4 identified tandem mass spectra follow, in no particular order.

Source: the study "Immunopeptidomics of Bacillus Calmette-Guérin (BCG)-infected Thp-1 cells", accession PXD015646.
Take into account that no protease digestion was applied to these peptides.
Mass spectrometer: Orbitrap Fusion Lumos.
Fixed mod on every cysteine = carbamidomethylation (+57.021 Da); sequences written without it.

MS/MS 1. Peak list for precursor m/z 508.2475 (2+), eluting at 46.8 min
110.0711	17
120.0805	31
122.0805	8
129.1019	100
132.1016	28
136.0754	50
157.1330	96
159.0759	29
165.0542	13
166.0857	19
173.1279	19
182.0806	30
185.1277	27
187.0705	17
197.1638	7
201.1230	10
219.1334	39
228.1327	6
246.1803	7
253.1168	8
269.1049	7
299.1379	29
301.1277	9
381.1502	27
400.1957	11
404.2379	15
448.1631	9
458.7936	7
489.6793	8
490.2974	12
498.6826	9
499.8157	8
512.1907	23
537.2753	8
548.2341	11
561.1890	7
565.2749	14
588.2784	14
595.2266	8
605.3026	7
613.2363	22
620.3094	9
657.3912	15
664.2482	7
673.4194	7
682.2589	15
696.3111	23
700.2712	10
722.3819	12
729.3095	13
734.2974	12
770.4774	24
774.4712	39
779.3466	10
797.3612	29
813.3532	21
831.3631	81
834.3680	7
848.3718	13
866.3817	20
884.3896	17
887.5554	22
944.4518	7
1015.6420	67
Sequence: ALNEHMTSL
Conf.: very high, 99%
Monoisotopic mass: 1014.4804 Da
Precursor mass error: +0.0 ppm
Bond coverage: 7 of 8
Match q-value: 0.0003
From protein: E3 ubiquitin-protein ligase ARIH2 (ARIH2, O95376)
Measured neutral mass: 1014.480 Da
Identified fragments: 157.1330 a2, 831.3631 y7, 219.1334 y2, 797.3612 b7, 132.1016 y1, 185.1277 b2, 381.1502 int. NEH, 512.1907 int. NEHM, 696.3111 b6, 813.3532 y7-H2O, 866.3817 b8-H2O, 110.0711 imm H, 884.3896 b8, 565.2749 b5, 588.2784 y5, 779.3466 b7-H2O, 201.1230 y2-H2O, 537.2753 a5, 944.4518 y8

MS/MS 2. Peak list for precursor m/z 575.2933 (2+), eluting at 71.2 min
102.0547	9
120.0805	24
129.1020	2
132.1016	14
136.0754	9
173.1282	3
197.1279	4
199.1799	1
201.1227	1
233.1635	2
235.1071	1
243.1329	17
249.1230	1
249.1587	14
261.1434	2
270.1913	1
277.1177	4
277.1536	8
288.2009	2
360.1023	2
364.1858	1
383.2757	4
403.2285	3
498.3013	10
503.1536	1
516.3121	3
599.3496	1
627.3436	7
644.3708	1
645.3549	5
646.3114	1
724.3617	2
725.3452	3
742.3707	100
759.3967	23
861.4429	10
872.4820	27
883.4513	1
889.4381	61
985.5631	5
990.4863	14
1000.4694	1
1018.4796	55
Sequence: RIIDEDFEL
Conf.: very high, 99%
Monoisotopic mass: 1148.5714 Da
Precursor mass error: +0.6 ppm
Bond coverage: 7 of 8
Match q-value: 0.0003
From protein: Myosin light chain kinase, smooth muscle (MYLK, Q15746)
Measured neutral mass: 1148.572 Da
Identified fragments: 742.3707 b6, 889.4381 b7, 1018.4796 b8, 120.0805 imm F, 243.1329 y2-H2O, 990.4863 a8, 132.1016 y1, 861.4429 a7, 498.3013 b4, 102.0547 imm E, 627.3436 b5, 277.1177 int. FE, 383.2757 b3, 725.3452 b6-NH3, 724.3617 b6-H2O, 261.1434 y2, 360.1023 int. DED, 1000.4694 b8-H2O, 249.1230 int. FE-CO, 270.1913 b2, 599.3496 a5
Likely also present: YLINEIDRI, charge 2, m/z 574.82; its peaks: 277.1536 b2, 288.2009 y2, 403.2285 y3, 516.3121 y4, 645.3549 y5, 759.3967 y6, 872.4820 y7, 985.5631 y8

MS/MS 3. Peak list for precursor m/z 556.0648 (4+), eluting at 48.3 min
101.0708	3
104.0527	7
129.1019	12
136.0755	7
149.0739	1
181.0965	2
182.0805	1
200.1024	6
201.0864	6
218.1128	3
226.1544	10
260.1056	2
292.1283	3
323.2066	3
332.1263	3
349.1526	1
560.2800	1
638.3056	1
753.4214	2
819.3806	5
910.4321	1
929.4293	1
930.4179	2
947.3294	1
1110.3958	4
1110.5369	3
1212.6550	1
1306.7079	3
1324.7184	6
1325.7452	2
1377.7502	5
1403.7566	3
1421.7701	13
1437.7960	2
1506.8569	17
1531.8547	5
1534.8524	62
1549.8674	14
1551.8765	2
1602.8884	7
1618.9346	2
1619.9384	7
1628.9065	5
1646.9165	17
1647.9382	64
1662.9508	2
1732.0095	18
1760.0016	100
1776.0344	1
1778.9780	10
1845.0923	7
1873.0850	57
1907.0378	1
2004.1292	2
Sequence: PKPPKPVSKMRMATPLLMQA
Conf.: high, 85%
Monoisotopic mass: 2220.2309 Da
Precursor mass error: -0.4 ppm
Bond coverage: 7 of 19
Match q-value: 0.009
From protein: HLA class II histocompatibility antigen gamma chain (CD74, P04233)
Measured neutral mass: 2220.230 Da
Identified fragments: 1760.0016 b16, 1873.0850 b17, 1732.0095 a16, 1646.9165 b15, 1549.8674 b14, 226.1544 b2, 1845.0923 a17, 104.0527 imm M, 201.0864 y2-NH3, 200.1024 y2-H2O, 1531.8547 b14-H2O, 1628.9065 b15-H2O, 218.1128 y2, 101.0708 imm Q, 332.1263 y3-NH3, 323.2066 b3, 260.1056 int. MQ, 2004.1292 b18, 349.1526 y3

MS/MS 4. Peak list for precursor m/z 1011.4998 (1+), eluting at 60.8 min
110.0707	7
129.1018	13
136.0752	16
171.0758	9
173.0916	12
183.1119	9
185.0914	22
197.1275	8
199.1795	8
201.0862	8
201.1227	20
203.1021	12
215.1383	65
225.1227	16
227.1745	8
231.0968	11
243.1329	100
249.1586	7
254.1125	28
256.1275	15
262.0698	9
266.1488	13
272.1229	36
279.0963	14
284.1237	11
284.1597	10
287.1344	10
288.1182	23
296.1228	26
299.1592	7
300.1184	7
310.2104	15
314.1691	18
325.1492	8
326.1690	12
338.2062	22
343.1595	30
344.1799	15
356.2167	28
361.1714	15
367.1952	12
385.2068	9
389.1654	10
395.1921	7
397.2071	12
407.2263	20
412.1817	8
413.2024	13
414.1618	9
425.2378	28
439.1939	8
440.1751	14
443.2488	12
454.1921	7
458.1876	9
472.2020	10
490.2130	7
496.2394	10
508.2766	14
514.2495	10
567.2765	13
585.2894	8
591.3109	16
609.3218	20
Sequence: ELISTTANY
Conf.: high, 85%
Monoisotopic mass: 1010.4920 Da
Precursor mass error: +0.5 ppm
Bond coverage: 4 of 8
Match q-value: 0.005
From protein: Protein Red (IK, Q13123)
Measured neutral mass: 1010.493 Da
Identified fragments: 243.1329 b2, 215.1383 a2, 356.2167 b3, 425.2378 b4-H2O, 296.1228 y2, 136.0752 imm Y, 361.1714 int. STTA, 443.2488 b4, 287.1344 int. TAN